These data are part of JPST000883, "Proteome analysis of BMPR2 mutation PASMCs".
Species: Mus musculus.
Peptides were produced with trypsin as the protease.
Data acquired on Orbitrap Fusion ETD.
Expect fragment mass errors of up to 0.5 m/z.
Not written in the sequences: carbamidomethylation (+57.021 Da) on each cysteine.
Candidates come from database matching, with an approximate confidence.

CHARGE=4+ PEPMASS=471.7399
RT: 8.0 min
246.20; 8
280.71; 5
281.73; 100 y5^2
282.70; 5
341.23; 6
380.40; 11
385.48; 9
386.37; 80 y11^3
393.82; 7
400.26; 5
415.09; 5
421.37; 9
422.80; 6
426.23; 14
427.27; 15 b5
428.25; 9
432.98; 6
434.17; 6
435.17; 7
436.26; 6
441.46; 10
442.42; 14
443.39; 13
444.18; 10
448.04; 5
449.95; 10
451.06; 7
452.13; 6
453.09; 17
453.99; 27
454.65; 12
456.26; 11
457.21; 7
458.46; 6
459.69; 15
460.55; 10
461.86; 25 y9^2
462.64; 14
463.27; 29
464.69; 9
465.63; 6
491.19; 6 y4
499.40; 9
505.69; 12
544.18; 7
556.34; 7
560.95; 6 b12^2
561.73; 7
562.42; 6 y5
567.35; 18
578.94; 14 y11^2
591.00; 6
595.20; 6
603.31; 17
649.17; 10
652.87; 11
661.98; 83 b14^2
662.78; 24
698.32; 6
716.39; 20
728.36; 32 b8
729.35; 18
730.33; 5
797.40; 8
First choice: LAGKGTAEPHSASDAGMKR [firm, 99%]
Modified residues: none
Monoisotopic mass: 1882.9319 Da
Mass error: -0.8 ppm
Explained intensity: 40%
Bonds covered: 6 of 18
Precursor neutral mass: 1882.930 Da
Residues whose order the peaks leave open: L1-G5, T6-E8, P9-H10, S11-A12, S13-D14, G16-R19